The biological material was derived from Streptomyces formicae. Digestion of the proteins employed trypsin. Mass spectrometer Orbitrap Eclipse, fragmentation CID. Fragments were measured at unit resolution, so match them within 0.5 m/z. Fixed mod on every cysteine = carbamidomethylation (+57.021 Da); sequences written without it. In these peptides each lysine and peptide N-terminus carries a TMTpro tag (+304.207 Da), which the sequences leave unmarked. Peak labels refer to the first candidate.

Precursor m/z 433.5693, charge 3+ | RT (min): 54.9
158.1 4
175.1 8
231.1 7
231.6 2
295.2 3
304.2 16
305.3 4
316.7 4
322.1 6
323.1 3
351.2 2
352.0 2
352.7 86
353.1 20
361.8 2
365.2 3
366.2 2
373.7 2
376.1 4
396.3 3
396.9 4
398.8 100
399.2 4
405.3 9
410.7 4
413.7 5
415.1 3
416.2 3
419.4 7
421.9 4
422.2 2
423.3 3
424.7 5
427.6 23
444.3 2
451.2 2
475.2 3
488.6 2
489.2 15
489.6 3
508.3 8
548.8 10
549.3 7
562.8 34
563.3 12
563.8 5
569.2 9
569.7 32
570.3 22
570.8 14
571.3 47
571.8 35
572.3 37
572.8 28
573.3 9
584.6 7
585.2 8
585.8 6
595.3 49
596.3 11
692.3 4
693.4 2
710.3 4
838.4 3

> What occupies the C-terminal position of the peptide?
R = arginine.

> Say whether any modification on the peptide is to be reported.
The answer is no.

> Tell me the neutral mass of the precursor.
M = (m/z − 1.00728) × 3 = 1297.686 Da.

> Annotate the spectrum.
{"175.1": "y1", "304.2": "y2-H2O", "322.1": "y2", "352.7": "b3^2+", "396.3": "b4^2+", "427.6": "precursor-H2O^3+", "489.2": "b5^2+", "508.3": "y3", "562.8": "b6^2+", "595.3": "y4", "596.3": "y4 isotope", "710.3": "y5", "838.4": "y6"}

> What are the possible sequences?
RQDSWFR
Est. probability: 99%

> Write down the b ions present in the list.
b3, b4, b5 and b6.

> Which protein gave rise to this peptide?
tRNA dimethylallyltransferase (miaA, A0A291QHE3), residues 274 to 280.